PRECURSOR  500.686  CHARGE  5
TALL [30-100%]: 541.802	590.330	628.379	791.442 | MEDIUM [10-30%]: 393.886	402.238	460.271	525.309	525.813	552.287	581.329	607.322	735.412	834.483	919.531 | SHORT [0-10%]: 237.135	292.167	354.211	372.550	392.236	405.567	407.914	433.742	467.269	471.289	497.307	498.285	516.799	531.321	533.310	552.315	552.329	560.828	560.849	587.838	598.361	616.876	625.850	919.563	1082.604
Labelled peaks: 590.330 is y9^2+ | 628.379 is y5 | 791.442 is y6 | 541.802 is y8^2+ | 460.271 is y7^2+ | 393.886 is y9^3+ | 525.813 is b9^2+ M+1 | 919.531 is y7 | 525.309 is b9^2+ | 834.483 is b7 | 735.412 is b6 | 581.329 is b5-NH3 | 516.799 is b9-NH3^2+ | 1082.604 is y8 | 292.167 is int(YK) | 625.850 is y10^2+ | 531.321 is y4 | 598.361 is b5 | 237.135 is int(HV)
Rank 1: KVLQEHVKSVTAPYKYPRKVE (confidence 99%)
Calculated monoisotopic mass: 2498.4009 Da
Share of listed intensity explained: 73%
Bonds covered: 11 of 20
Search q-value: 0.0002
Organism: Mus musculus

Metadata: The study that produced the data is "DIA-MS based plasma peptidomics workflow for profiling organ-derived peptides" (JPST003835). Organism: Mus musculus. The workflow contained no protease digestion step. The experiment used timsTOF HT as its mass spectrometer.